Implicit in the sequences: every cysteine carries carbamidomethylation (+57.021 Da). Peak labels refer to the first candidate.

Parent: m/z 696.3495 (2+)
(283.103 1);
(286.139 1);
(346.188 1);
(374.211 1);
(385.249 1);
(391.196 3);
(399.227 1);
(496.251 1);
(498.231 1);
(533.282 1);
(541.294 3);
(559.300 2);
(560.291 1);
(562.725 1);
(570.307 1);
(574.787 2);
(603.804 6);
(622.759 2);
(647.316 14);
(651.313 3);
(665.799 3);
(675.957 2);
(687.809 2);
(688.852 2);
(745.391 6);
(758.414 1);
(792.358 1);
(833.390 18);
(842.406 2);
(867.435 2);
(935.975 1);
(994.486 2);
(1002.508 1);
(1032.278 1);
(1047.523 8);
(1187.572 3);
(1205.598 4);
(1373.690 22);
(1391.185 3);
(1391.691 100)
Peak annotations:
- y3 +GNR, 346.188
- y6 +DVS, 647.316
- y7 +W, 833.390
- y8 +K(hib), 1047.523
- y9²⁺ +T, 574.787
- y10 +G, 1205.598
- b5, 559.300
- b6 +W, 745.391
- y10-H2O, 1187.572
- b5-H2O, 541.294
- b7-H2O, 842.406
- p, 1391.691
Candidate: SVGTK(hib)WDVSGNR
How sure: highly likely, 90%
Chemical formula: C59H94N18O21
Theoretical neutral mass: 1390.6841 Da
Cleavages seen: 6 of 11
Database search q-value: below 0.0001
Protein match: Bifunctional glutamate/proline--tRNA ligase (Eprs1, Q8CGC7)
Position in protein: 162-173
Residues whose order the peaks leave open: S1-V2, D7-S9, G10-R12

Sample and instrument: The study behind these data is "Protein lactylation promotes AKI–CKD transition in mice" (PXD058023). Taxonomy: Mus musculus. Recorded for this sample: material: kidney. Proteolysis was carried out with trypsin. Recorded on timsTOF Pro. Fragments with a clear isotope pattern were recalculated as singly charged ions.